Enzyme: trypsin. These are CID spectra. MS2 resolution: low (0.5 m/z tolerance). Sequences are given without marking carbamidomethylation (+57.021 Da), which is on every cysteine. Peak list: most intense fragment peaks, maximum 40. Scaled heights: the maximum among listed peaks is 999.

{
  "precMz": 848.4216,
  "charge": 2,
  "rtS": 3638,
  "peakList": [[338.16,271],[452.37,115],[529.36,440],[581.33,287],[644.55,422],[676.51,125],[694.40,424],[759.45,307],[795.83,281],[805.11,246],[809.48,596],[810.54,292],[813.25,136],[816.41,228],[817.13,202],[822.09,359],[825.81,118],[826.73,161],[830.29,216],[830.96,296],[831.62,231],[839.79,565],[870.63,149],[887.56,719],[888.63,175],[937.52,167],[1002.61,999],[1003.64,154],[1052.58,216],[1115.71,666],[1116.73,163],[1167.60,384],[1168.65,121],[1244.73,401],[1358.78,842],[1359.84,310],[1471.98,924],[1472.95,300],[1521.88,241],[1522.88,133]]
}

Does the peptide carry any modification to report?
No, there is none to report.

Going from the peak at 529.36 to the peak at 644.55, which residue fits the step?
Observed 115.19, residue mass 115.03, matched to aspartate (D).

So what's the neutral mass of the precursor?
Take the m/z, subtract 1.00728, multiply what remains by 2, and you get 1694.829 Da.

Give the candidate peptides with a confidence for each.
SHLNELDQDDQLIR - high, 99%

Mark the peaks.
1002.61 is y8, 1471.98 is y12, 1358.78 is y11, 887.56 is y7, 1115.71 is y9, 809.48 is b7, 839.79 is precursor-H2O++, 529.36 is y4, 694.40 is b6, 644.55 is y5, 1244.73 is y10, 1167.60 is b10, 1359.84 is y11 isotope, 759.45 is y6, 1472.95 is y12 isotope, 810.54 is b7 isotope, 581.33 is b5, 338.16 is b3, 805.11 is y13++, 1521.88 is b13, 1052.58 is b9, 888.63 is y7 isotope, 937.52 is b8, 1116.73 is y9 isotope, 1003.64 is y8 isotope, 870.63 is y7-NH3, 1522.88 is b13 isotope, 676.51 is b6-H2O, 1168.65 is b10 isotope, 452.37 is b4

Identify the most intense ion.
You are looking at y8 at m/z 1002.61, which corresponds to the last 8 residues (DQDDQLIR), charge 1+.

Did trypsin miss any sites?
Count: 0.

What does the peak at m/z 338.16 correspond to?
m/z 338.16 is b3: the first 3 residues (SHL), charge 1+.